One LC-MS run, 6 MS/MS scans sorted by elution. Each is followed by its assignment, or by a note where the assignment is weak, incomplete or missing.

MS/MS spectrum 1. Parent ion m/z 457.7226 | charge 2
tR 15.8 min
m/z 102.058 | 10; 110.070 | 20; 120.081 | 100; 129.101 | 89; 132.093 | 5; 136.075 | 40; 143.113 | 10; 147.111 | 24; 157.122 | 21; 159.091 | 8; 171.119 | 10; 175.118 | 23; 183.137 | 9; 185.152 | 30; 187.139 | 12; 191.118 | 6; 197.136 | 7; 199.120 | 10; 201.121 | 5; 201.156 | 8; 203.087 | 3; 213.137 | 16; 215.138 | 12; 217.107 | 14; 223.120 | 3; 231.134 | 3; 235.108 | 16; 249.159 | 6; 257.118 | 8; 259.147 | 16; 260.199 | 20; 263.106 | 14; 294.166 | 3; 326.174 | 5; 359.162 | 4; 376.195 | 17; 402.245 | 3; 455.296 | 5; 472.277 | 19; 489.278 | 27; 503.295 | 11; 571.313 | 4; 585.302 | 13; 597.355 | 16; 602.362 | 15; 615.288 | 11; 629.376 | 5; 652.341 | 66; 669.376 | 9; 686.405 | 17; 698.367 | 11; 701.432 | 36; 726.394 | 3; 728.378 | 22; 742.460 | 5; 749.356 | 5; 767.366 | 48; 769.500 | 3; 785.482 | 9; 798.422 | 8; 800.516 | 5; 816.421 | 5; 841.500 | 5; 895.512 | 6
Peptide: FDYLNSR
Probability correct: 0.85
Chemical formula: C41H59N11O13
Precursor neutral mass: 913.431 Da
Interpreted peaks: 175.118: y1, 376.195: y3, 489.278: y4, 652.341: y5, 767.366: y6, 263.106: b2, 359.162: y3-NH3, 749.356: y6-H2O, 235.108: a2, 120.081: imm. F, 136.075: imm. Y

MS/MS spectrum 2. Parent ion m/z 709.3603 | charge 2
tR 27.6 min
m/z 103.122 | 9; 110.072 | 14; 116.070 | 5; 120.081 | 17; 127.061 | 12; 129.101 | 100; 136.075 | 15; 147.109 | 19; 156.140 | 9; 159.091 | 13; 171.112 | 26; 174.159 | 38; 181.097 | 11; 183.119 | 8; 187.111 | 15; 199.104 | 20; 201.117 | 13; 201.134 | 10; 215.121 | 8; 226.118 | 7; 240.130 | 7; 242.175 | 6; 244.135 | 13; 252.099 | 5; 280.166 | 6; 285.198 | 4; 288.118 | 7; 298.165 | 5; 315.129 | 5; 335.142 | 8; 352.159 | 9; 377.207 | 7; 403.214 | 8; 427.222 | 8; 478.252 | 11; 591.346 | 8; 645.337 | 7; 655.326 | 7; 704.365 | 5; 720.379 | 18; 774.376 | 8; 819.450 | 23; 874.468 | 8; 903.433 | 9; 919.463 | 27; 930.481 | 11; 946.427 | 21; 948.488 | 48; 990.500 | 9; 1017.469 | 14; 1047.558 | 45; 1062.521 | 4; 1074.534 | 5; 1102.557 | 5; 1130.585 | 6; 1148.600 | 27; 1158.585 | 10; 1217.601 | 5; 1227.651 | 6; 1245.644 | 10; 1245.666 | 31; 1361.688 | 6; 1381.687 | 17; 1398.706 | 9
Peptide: no peptide assigned
Precursor neutral mass: 1416.706 Da

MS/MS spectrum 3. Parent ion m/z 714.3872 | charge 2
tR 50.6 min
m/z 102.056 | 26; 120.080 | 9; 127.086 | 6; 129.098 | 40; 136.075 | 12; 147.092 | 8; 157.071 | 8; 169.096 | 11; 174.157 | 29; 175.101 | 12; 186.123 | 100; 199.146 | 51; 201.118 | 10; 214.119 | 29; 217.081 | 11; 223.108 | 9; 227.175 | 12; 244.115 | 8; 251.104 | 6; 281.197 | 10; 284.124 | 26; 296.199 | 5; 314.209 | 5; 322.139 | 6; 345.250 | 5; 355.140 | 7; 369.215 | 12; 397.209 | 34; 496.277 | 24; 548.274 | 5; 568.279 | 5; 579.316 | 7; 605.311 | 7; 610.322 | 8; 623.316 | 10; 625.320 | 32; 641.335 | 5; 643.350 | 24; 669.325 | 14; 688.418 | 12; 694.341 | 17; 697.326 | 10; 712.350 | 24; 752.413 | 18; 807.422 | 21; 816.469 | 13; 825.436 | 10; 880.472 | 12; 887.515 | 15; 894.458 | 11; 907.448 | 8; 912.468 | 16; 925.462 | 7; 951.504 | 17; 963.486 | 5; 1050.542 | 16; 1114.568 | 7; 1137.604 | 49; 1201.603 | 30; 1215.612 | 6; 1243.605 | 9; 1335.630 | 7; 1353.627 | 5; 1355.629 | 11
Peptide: IISYAQGFM[Oxidation]LIR
Probability correct: 0.80
Precursor neutral mass: 1426.760 Da
Interpreted peaks: 752.413: y6, 951.504: y8, 1114.568: y9, 1201.603: y10, 227.175: b2, 314.209: b3, 688.418: y6-CH4SO, 816.469: y7-CH4SO, 887.515: y8-CH4SO, 1137.604: y10-CH4SO, 296.199: b3-H2O, 120.080: imm. F, 136.075: imm. Y

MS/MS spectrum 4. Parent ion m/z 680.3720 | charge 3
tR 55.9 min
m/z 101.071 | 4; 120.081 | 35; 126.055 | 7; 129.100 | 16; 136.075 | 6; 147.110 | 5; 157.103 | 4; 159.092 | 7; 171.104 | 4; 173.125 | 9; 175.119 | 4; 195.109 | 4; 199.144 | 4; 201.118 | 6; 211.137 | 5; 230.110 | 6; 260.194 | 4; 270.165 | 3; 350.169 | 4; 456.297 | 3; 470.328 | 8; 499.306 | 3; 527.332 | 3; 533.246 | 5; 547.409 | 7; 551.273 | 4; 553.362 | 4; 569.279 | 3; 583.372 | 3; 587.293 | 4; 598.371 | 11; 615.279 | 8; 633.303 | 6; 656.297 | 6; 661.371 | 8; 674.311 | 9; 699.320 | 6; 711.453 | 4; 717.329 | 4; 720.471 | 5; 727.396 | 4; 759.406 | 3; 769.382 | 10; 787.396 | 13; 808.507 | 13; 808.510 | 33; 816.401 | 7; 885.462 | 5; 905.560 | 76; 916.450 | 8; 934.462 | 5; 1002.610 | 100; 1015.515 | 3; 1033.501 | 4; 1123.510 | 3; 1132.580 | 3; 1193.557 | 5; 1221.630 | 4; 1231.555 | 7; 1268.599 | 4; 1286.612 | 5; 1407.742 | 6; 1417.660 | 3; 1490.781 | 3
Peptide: unknown
Precursor neutral mass: 2038.094 Da
Part of the spectrum fits: QTGATASGIFVPPPIAAPAIR (3+), giving 175.119: y1, 527.332: y5, 598.371: y6, 674.311: b8, 711.453: y7, 787.396: b9, 808.507: y8, 905.560: y9, 934.462: b10, 1002.610: y10

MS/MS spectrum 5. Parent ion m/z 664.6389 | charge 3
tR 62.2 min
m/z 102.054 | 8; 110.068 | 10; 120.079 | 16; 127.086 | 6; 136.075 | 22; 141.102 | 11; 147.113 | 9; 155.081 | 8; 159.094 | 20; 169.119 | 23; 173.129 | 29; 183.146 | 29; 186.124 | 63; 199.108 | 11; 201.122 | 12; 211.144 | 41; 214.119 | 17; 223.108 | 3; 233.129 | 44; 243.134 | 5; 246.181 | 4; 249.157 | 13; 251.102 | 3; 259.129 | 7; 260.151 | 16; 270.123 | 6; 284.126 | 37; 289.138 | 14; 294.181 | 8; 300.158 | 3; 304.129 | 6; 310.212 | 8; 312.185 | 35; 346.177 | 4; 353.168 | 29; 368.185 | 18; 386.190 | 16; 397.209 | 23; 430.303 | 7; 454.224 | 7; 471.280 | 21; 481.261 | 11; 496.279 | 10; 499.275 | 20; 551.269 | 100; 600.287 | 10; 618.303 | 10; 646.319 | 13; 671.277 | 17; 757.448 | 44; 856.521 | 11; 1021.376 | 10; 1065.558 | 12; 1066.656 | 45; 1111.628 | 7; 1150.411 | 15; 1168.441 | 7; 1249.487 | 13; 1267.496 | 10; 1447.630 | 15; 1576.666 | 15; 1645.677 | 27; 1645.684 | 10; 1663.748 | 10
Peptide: unknown
Precursor neutral mass: 1990.895 Da

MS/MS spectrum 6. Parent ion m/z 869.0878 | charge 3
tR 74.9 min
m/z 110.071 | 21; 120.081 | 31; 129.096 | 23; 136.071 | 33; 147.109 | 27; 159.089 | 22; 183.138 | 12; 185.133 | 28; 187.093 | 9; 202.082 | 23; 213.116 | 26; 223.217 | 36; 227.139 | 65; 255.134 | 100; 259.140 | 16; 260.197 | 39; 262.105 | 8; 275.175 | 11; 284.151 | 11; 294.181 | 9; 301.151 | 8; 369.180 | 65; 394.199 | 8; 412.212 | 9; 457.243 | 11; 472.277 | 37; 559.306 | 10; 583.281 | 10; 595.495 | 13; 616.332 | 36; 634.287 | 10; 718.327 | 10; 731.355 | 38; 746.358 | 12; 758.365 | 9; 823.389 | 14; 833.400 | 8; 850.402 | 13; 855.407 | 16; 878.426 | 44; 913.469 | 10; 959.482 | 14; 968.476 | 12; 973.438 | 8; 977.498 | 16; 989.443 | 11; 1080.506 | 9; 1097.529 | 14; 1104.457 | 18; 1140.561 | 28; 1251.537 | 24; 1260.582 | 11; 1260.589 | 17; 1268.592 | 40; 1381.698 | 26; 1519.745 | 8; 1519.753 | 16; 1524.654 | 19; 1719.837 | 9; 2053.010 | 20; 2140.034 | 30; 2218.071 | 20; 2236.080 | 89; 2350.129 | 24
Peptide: no reliable match
Precursor neutral mass: 2604.242 Da

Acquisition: For digestion, trypsin was used.